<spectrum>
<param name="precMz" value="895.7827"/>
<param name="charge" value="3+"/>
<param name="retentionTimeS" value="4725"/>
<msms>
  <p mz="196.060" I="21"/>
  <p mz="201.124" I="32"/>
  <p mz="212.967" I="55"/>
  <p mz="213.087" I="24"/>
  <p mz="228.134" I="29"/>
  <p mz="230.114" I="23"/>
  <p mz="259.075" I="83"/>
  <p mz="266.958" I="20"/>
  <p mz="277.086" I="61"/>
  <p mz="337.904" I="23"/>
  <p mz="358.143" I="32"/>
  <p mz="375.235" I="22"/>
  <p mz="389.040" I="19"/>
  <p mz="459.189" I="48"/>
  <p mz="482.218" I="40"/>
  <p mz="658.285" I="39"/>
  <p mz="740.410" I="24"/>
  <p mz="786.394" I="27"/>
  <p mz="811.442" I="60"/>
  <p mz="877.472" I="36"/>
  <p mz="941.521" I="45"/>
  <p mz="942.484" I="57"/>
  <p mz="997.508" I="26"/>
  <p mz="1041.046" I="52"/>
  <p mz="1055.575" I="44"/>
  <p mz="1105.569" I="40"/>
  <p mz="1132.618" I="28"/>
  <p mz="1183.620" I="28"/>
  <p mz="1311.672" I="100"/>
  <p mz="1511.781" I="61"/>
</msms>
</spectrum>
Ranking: {"EM[Oxidation]VTQAQQEITVQQLMAHLDSIR": "firm"}
Formula: C112H189N33O39S2 | Monoisotopic mass: 2684.3262 Da | Matched intensity: 71% | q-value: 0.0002 | Protein's organism: Bos taurus | Precursor neutral mass: 2684.326 Da | Order not fixed by the main ion series: E1-M2, V3-Q5, A6-Q8, E9-I10, T11-V12, H18-D20, S21-R23
Explained peaks: 375.235 y3 | 740.410 y6 | 811.442 y7 | 942.484 y8 | 1055.575 y9 | 1183.620 y10 | 1311.672 y11 | 1511.781 y13 | 877.472 y15++ | 1041.046 y18++ | 277.086 b2 | 213.087 b2-CH4SO | 259.075 b2-H2O | 358.143 b3-H2O | 459.189 b4-H2O | 658.285 b6-H2O | 201.124 internal VT | 228.134 internal VQ | 230.114 internal TQ

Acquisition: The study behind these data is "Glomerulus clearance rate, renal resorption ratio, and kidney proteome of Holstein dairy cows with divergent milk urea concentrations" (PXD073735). The analysed material came from Bos taurus. Conditions of this sample: strain: German Holstein; material: kidney cortex and medulla; medium: total mixed ration, 15% crude protein. The peptides come from proteins digested with trypsin. The mass spectrometer used for acquisition was Q Exactive HF.